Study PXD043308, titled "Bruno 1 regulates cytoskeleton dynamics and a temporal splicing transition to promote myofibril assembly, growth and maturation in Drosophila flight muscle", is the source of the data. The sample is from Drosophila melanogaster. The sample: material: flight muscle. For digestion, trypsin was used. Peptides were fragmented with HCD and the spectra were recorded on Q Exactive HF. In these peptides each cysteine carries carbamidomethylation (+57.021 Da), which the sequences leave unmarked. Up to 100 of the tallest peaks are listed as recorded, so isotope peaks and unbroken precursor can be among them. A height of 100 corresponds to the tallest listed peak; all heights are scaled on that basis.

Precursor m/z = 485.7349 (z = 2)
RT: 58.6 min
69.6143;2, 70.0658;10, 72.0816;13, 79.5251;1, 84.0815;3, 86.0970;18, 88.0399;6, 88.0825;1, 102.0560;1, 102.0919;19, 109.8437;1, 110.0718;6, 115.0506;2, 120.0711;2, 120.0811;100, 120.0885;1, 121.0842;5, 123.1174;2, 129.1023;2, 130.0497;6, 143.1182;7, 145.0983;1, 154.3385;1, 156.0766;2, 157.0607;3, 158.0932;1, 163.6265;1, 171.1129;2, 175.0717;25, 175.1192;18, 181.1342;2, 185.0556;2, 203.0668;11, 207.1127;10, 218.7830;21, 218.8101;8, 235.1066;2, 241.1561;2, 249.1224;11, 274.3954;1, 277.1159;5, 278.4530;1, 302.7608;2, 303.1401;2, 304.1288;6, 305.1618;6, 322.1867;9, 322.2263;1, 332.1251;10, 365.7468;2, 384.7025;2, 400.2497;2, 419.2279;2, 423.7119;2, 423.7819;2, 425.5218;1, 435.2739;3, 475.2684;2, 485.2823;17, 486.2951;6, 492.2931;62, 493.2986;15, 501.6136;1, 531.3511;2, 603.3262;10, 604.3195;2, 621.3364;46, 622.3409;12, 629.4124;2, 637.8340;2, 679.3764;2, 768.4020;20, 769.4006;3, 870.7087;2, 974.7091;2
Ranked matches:
1) DSFEGLFR (confident)
Formula: C44H63N11O14
Calculated mass: 969.4556 Da
Share of listed intensity explained: 71%
Backbone bonds with an ion: 6 of 7
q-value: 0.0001
Protein: Muscle-specific protein 300 kDa (Msp300, M9MRD1)
Protein's organism: Drosophila melanogaster
Neutral mass: 969.455 Da
Order not shown by the fragments: D1-S2
Annotation: 86.0970 immonium L/I, 88.0399 a1, 102.0560 immonium E, 120.0811 immonium F, 121.0842 immonium F 13C, 143.1182 int. GL-28, 158.0932 y1-17, 171.1129 int. GL, 175.0717 a2, 175.1192 y1, 185.0556 b2-18, 203.0668 b2, 207.1127 int. SF-28, 235.1066 int. SF, 249.1224 int. FE-28, 277.1159 int. FE, 305.1618 y2-17, 322.1867 y2, 332.1251 b3-18, 384.7025 y6(2+), 435.2739 y3, 475.2684 y4-17, 492.2931 y4, 493.2986 y4 13C, 603.3262 y5-18, 604.3195 y5-17, 621.3364 y5, 622.3409 y5 13C, 768.4020 y6, 769.4006 y6 13C